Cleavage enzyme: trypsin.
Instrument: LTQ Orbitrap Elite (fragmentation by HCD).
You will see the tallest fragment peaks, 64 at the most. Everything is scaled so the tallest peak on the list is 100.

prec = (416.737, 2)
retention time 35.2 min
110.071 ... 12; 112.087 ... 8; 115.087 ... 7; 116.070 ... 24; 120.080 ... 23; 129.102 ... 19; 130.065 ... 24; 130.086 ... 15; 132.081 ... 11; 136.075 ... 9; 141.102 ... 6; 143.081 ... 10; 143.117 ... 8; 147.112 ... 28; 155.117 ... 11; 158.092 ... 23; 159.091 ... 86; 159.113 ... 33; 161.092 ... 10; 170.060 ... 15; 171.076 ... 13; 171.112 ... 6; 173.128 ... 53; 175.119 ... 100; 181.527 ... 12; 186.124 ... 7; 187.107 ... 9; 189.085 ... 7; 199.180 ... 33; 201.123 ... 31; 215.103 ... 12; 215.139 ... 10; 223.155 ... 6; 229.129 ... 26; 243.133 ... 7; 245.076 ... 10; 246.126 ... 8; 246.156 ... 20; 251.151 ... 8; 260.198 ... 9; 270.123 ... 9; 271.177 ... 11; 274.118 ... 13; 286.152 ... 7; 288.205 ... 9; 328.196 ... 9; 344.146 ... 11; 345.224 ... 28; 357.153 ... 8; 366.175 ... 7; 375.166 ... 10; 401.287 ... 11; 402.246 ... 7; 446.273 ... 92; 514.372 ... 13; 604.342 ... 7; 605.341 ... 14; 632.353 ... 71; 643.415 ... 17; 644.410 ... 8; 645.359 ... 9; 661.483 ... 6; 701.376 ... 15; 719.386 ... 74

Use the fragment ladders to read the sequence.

A neutral mass of 831.459 Da follows from the precursor at m/z 416.737 with charge 2+.

y series | from C-terminus | start H2O + H+ (19.018):
y1 175.119: +156.101 = R
y2 246.156: +71.037 = A
y3 345.224: +99.068 = V
y4 446.273: +101.049 = T
y5 632.353: +186.080 = W
y6 719.386: +87.033 = S
MH+ - last y ion: 113.08 = L/I

Sequence matched: LSWTVAR (theoretical mass 831.460 Da). Caveat: nothing in these steps tells L from I.

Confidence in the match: almost certain
Annotation: y1 175.119, y2 246.156, y3 345.224, y4 446.273, y5 632.353, y6 719.386, b2 201.123, y1-NH3 158.092, y2-NH3 229.129, y3-NH3 328.196, y6-H2O 701.376, a2 173.128, internal VA-CO 143.117, internal VA 171.112, internal SW 274.118, internal SWT-H2O 357.153, internal SWT 375.166, imm R-NH3 112.087, imm W 159.091